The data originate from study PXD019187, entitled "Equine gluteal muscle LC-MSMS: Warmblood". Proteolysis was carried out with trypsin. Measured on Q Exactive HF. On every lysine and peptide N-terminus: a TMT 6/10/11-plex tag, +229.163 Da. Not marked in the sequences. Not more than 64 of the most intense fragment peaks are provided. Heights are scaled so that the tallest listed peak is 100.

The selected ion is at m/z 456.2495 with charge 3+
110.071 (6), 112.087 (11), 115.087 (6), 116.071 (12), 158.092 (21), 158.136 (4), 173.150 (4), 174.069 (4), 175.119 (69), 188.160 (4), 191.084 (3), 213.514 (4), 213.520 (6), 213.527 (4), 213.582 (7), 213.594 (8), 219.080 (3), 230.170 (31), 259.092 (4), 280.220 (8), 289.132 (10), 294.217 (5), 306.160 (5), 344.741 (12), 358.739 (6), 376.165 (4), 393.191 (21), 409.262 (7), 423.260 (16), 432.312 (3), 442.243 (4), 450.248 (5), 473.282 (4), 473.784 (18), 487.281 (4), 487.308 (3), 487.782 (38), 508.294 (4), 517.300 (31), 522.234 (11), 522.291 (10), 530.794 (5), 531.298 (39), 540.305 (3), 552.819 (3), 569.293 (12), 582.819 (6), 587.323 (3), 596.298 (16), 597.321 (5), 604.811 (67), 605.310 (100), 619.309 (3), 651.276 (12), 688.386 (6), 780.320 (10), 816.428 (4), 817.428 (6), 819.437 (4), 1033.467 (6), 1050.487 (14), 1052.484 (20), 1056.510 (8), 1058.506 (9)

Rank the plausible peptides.
1. KEEESMR 0.99

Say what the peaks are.
y1 175.12, y2 306.16, y3 393.19, y4 522.23, y5 651.28, y6 780.32, b1^2+ 294.22, b2^2+ 358.74, b3^2+ 423.26, b4^2+ 487.78, b5^2+ 531.30, y1-17 158.09, y2-17 289.13, y3-17 376.17, b5-18^2+ 522.29, parent-18^3+ 450.25, Imm-R-17 112.09, cleaved tag 230.17

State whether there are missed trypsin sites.
n = 1; after K1.

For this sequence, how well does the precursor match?
Computed m/z 456.2515, giving -4.5 ppm error.

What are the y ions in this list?
y1, y2, y3, y4, y5 and y6.